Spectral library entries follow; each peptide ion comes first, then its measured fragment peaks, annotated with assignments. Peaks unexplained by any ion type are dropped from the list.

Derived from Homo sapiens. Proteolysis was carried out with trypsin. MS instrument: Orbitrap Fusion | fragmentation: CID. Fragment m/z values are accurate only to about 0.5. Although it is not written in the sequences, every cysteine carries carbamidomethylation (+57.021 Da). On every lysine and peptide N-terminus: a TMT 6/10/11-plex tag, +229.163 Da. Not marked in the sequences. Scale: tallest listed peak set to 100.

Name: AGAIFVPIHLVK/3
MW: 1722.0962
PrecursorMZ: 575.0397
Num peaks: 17
363.26 39 y4++
376.28 48 y1+
377.37 10 y1+ 13C
443.36 14 b7++
468.34 56 y6++
475.38 98 y2+
559.45 12 b9-H2O++
569.16 100 precursor-H2O+++
588.46 48 y3+
589.50 15 y3+ 13C
624.88 96 b10++
689.50 22 b5+
725.49 29 y4+
788.53 68 b6+
789.54 16 b6+ 13C
935.60 12 y6+
998.71 30 b8+
Chance of being right: 0.99

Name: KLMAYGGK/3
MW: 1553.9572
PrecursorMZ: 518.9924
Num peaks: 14
294.29 7 b1++
350.71 14 b2++
416.33 42 b3++
433.27 7 y2+
451.82 36 b4++
490.36 23 y3+
491.48 6 y3+ 13C
533.28 18 b5++
561.99 9 b6++
653.38 19 y4+
654.46 8 y4+ 13C
700.71 100 b2+
724.45 18 y5+
855.52 5 y6+
Chance of being right: 0.99

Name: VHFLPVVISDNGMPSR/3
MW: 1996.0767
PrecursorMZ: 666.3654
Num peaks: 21
359.13 51 y3+
360.15 11 y3+ 13C
363.93 11 b4++
462.06 28 b6++
568.02 36 b8++
611.57 31 b9++
636.53 45 y12++
725.80 13 b11++
726.46 57 b4+
727.48 27 b4+ 13C
754.83 20 b12++
776.40 12 y7+
777.23 7 y7+ 13C
820.18 100 b13++
863.38 24 y8+
864.37 16 y8+ 13C
922.47 7 b6+
976.47 17 y9+
977.47 10 y9+ 13C
1075.52 10 y10+
1271.76 8 y12+
Chance of being right: 0.99

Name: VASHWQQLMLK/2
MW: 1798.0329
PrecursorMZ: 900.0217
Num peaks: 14
487.27 38 b3+
489.44 44 y2+
624.38 41 b4+
861.58 43 y5+
890.83 100 precursor-H2O++
989.64 41 y6+
1066.61 29 b7+
1175.85 87 y7+
1179.56 38 b8+
1310.79 56 b9+
1312.98 55 y8+
1399.81 51 y9+
1423.90 70 b10+
1424.94 30 b10+ 13C
Chance of being right: 0.99